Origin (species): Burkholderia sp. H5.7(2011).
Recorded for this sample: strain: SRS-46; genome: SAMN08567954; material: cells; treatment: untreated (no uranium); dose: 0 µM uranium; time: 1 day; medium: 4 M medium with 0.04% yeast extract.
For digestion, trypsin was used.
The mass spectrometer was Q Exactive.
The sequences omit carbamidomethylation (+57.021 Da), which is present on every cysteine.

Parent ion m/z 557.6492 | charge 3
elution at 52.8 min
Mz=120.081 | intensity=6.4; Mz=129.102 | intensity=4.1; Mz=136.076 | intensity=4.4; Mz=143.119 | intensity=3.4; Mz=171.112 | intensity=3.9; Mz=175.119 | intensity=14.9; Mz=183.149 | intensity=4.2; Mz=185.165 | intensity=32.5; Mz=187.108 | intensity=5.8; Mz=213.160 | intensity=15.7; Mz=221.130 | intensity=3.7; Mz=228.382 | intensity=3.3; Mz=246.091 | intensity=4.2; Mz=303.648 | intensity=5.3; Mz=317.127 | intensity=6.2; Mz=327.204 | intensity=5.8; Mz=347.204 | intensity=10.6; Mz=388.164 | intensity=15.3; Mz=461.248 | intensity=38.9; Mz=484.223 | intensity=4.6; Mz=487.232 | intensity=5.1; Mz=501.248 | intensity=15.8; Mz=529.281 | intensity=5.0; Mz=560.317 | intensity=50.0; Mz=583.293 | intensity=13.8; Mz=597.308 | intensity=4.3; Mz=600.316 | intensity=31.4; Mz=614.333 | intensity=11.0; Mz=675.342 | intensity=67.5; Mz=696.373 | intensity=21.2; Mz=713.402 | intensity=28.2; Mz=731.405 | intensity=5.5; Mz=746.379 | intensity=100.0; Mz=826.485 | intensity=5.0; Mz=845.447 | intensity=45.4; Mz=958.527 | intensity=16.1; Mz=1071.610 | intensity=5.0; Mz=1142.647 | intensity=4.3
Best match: IVNMAALLVADVNATR
P(correct): 0.99
Other contenders: none in contention
PTMs: none
Chemical formula: C72H127N21O22S
Precursor error: +4.3 ppm
Matched intensity: 87%
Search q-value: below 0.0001
Neutral mass: 1669.926 Da
Order taken from the database: I1-V2, M4-A5, A14-T15
Peak identities: 143.119 internal VA-CO | 171.112 internal VA | 175.119 y1+ | 185.165 a2+ | 213.160 b2+ | 246.091 internal NM | 317.127 internal NMA | 327.204 b3+ | 347.204 y3+ | 388.164 internal NMAA | 461.248 y4+ | 529.281 b5+ | 560.317 y5+ | 583.293 b6-NH3+ | 600.316 b6+ | 675.342 y6+ | 696.373 b7-NH3+ | 713.402 b7+ | 746.379 y7+ | 826.485 b8+ | 845.447 y8+ | 958.527 y9+ | 1071.610 y10+ | 1142.647 y11+